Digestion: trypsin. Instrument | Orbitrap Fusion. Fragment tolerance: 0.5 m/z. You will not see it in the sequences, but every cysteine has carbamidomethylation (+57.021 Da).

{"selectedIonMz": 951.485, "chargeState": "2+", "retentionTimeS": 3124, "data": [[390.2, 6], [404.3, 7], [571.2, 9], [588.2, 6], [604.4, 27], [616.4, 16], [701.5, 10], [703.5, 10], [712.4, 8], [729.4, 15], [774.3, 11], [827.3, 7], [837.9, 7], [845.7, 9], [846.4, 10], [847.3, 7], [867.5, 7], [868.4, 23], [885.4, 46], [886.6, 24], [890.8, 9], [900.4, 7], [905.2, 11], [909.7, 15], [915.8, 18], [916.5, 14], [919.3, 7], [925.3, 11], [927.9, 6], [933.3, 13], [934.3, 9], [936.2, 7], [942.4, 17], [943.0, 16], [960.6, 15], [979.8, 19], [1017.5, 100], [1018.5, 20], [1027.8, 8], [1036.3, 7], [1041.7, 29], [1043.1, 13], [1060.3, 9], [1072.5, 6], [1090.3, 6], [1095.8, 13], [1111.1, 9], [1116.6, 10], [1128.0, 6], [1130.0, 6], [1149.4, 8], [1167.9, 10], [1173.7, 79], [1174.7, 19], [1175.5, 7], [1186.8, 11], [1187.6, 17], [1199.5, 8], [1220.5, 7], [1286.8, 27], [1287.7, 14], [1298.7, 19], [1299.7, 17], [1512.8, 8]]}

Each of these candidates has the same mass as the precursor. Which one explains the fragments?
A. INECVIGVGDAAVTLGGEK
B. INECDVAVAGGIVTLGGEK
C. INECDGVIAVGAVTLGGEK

The answer is A, INECVIGVGDAAVTLGGEK.

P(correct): 99%
Peak labels:
390.2  y4
588.2  a5
604.4  y6
616.4  b5
701.5  a6
703.5  y7
712.4  b6-NH3
729.4  b6
774.3  y8
837.9  y17++
845.7  y9
867.5  b8-H2O
868.4  b8-NH3
885.4  b8
960.6  y10
1017.5  y11
1018.5  y11 M+1
1116.6  y12
1173.7  y13
1174.7  y13 M+1
1199.5  b12
1286.8  y14
1287.7  y14 M+1
1298.7  b13
1299.7  b13 M+1
1512.8  b15